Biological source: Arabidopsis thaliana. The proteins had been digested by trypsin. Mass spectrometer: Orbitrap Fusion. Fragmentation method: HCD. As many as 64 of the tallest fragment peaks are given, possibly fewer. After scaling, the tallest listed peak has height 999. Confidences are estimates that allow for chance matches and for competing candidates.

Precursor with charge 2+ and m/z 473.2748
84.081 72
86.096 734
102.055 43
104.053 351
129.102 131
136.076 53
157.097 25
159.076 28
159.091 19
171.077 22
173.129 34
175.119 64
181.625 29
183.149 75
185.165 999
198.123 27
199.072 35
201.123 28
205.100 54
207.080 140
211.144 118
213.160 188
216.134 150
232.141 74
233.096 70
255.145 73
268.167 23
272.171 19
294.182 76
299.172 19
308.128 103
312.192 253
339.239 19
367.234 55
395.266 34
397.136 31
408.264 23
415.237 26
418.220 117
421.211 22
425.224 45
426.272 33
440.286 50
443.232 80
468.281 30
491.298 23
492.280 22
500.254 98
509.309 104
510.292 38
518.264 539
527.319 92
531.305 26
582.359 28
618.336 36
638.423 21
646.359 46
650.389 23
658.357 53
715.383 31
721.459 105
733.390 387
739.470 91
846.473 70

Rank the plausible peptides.
- VISKPLTMG: almost certain

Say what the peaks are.
  84.081 imm K-NH3
  86.096 imm L/I
  104.053 imm M
  173.129 internal IS-CO
  183.149 internal PL-CO
  185.165 a2+
  198.123 internal SK-H2O
  201.123 internal IS
  205.100 internal TM-CO
  207.080 y2+
  211.144 internal PL
  213.160 b2+
  216.134 internal SK
  233.096 internal TM
  294.182 internal PLT-H2O
  308.128 y3+
  312.192 internal PLT
  339.239 internal KPL
  421.211 y4+
  426.272 internal ISKP
  440.286 internal KPLT
  443.232 internal PLTM
  500.254 y5-H2O+
  518.264 y5+
  638.423 b6+
  646.359 y6+
  715.383 y7-H2O+
  721.459 b7-H2O+
  733.390 y7+
  739.470 b7+
  846.473 y8+

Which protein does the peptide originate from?
Probable mitochondrial-processing peptidase subunit alpha-1, mitochondrial (MPPalpha1, Q9ZU25), residues 476 to 484 (shared; other genes: 1).